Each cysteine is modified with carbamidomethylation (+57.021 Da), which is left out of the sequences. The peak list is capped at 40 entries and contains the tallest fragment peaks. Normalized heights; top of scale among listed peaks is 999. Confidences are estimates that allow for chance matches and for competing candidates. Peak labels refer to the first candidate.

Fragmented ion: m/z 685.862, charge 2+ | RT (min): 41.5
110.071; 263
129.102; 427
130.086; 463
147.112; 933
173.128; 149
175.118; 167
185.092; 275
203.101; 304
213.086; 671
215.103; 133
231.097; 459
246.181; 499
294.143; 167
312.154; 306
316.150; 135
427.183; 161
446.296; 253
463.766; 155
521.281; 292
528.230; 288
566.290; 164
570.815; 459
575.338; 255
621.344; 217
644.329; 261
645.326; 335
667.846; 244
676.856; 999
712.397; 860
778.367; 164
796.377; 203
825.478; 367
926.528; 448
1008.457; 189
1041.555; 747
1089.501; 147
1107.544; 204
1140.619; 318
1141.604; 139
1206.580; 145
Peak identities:
m/z 110.071: Imm-H
m/z 129.102: y1-18
m/z 130.086: y1-17
m/z 147.112: y1
m/z 203.101: a2
m/z 213.086: b2-18
m/z 215.103: internal VD
m/z 231.097: b2
m/z 246.181: y2
m/z 312.154: b3-18
m/z 316.150: internal TVD
m/z 427.183: b4-18
m/z 446.296: y4
m/z 463.766: y8^2+
m/z 521.281: y9^2+
m/z 528.230: b5-18
m/z 570.815: y10^2+
m/z 575.338: y5
m/z 621.344: y11^2+
m/z 676.856: prec-18^2+
m/z 712.397: y6
m/z 778.367: b7-18
m/z 796.377: b7
m/z 825.478: y7
m/z 926.528: y8
m/z 1008.457: b9-18
m/z 1041.555: y9
m/z 1140.619: y10
Peptide candidates:
1) ETVDTIHETVVK: 99%
PTMs: none
Molecular formula: C59H99N15O22
Explained intensity: 82%
Cleavages seen: 10 of 11
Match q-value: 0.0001
Observed mass: 1369.709 Da
Residues whose order the peaks leave open: T9-V10

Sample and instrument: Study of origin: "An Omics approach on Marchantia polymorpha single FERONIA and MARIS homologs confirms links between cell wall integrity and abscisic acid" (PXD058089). The sample was prepared from Marchantia polymorpha. Sample details: run type: fraction series; material: thallus with rhizoids; pooled conditions: Tak-1, Tak-2, Mpfer-1, Mpmri-1; extract: strong cation exchange fractionation; fraction: SCX fraction 5. The enzyme used for digestion was trypsin. Instrument and fragmentation method: Q Exactive Plus, HCD.